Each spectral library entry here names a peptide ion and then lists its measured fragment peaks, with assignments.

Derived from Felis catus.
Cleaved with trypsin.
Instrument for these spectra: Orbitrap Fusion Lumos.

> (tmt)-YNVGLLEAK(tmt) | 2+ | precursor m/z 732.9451
110.071	20	?
120.080	15	?
136.075	19	imm Y
175.118	16	?
178.240	15	?
230.170	100	intact tag
248.181	16	?
301.206	13	?
345.197	16	?
365.240	12	a1
376.276	32	y1
393.234	10	b1
447.314	34	y2
457.297	10	?
507.277	34	b2
576.357	10	y3
578.351	12	a3
606.345	16	b3
607.663	10	?
614.861	13	?
623.859	10	?
663.367	17	b4
689.440	16	y4
700.929	10	?
758.423	16	?
776.446	17	b5
788.458	14	?
859.543	34	y6
889.538	14	b6
1018.582	12	b7
1072.655	23	y8
1120.608	11	?
1164.612	10	?
1235.719	12	?
1306.745	10	?
1307.675	21	?
1307.752	24	?
1308.692	34	?
1309.764	13	?
1310.693	27	?
Confidence in the match: 0.99

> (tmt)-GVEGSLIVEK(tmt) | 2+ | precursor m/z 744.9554
101.071	12	?
110.071	24	?
175.118	20	?
230.169	100	intact tag
248.180	19	?
287.190	17	b1
358.264	21	a2
376.274	81	y1
386.258	16	b2
390.207	20	?
505.316	32	y2
515.301	35	b3
604.384	40	y3
631.363	11	a5
659.355	37	b5
661.352	13	?
676.361	14	?
712.897	18	?
713.397	19	?
717.467	28	y4
735.946	15	p-18^2
772.436	59	b6
774.433	11	?
775.440	11	?
789.442	11	?
810.427	23	?
830.553	11	y5
885.521	54	b7
971.506	14	?
974.601	24	y7
984.586	33	b8
1005.487	17	?
1103.641	18	y8
1113.626	24	b9
1246.630	11	?
1259.730	17	?
1330.614	14	?
1330.770	44	?
1331.766	50	?
1334.776	63	?
Confidence in the match: 0.99

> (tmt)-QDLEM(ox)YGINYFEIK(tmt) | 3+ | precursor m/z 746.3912
110.071	8	?
120.080	21	imm F
136.075	77	imm Y
143.117	12	?
178.237	20	?
230.170	45	intact tag
233.092	8	?
250.118	21	NY-28 internal
277.084	16	EM(ox) internal
278.113	14	NY internal
283.143	10	?
311.105	8	M(ox)Y internal
358.229	11	b1
376.275	100	y1
422.706	12	?
431.712	31	?
473.255	39	b2
489.359	79	y2
509.756	9	?
541.754	9	?
586.338	34	b3
600.392	16	y3-18
618.401	85	y3
704.850	16	?
715.381	83	b4
736.848	17	?
765.469	89	y4
798.417	15	b5-64
844.406	11	b5-18
862.416	86	b5
928.531	32	y5
961.490	9	?
1018.502	26	b7-64
1025.477	17	b6
1041.095	16	?
1042.580	32	y6
1082.499	69	b7
1195.581	11	b8
1245.634	9	b9-64
1309.621	11	b9
Confidence in the match: 0.99

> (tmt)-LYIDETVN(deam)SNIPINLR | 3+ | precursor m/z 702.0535
102.055	9	imm E
120.080	12	?
136.075	10	imm Y
175.119	15	y1
178.236	19	?
183.149	8	?
200.139	9	NI-28 internal
228.134	8	NI internal
230.170	33	intact tag
299.098	9	N(deam)SN-18 internal
317.110	9	N(deam)SN internal
325.186	11	NIP internal
328.113	9	?
343.254	12	b1
376.275	30	?
402.245	8	y3
433.297	10	?
466.222	8	?
506.317	35	b2
509.294	8	?
595.356	14	y5-17
610.373	11	?
612.382	100	y5
619.401	27	b3
725.466	11	y6
734.428	55	b4
807.369	10	?
835.473	9	a5
839.508	22	y7
863.470	48	b5
920.487	9	?
926.538	24	y8
936.522	9	a6
946.507	47	b6-18
964.518	37	b6
1016.562	9	?
1024.543	8	y9-17
1041.567	61	y9
1063.589	9	b7
1140.629	8	y10
Confidence in the match: 0.98

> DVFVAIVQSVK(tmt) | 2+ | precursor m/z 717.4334
110.071	12	?
120.080	54	imm F
136.075	5	?
159.091	5	?
178.239	8	?
187.107	23	a2
215.102	46	b2
219.148	14	VF-28 internal
230.169	37	intact tag
247.143	26	VF internal
284.196	7	VAI internal
286.139	10	?
298.139	6	?
317.149	16	?
318.180	16	FVA internal
336.715	8	?
362.170	81	b3
374.206	6	?
376.275	89	y1
385.207	5	?
431.264	5	FVAI internal
433.207	18	?
433.241	5	a4
461.238	43	b4
475.343	36	y2
487.253	5	?
504.280	7	a5
532.276	49	b5
562.375	85	y3
645.359	13	b6
672.422	12	y4-18
673.406	25	y4-17
685.913	11	?
690.433	93	y4
722.464	9	?
771.490	5	y5-18
789.500	100	y5
902.584	43	y6
973.621	61	y7
1072.695	7	y8
Confidence in the match: 0.99

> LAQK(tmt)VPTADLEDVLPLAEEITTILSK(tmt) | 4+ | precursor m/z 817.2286
183.149	11	LP-28 internal
211.144	13	LP internal
230.170	20	intact tag
259.092	7	EE internal
282.181	17	PLA internal
330.129	8	AEE internal
335.726	6	b4^2
376.276	50	y1
385.172	13	PTAD internal
385.260	6	b5^2
411.224	22	PLAE internal
463.307	82	y2
486.324	7	QK(tmt) internal
540.266	22	PLAEE internal
557.359	6	AQK(tmt) internal
576.391	100	y3
577.343	6	b9^2
633.885	6	b10^2
634.385	6	b10^2 13C
653.349	13	PLAEEI internal
656.430	10	AQK(tmt)V internal
670.443	17	b4
689.475	27	y4
698.906	6	?
741.516	7	a5
742.324	21	?
755.919	34	b12^2
769.512	52	b5
790.522	17	y5
791.956	6	?
796.445	7	b13-18^2
805.452	27	b13^2
805.954	33	b13^2 13C
812.962	7	?
841.392	11	?
861.994	26	b14^2
862.496	33	b14^2 13C
891.569	25	y6
1610.901	6	?
1722.979	7	b14
Confidence in the match: 0.99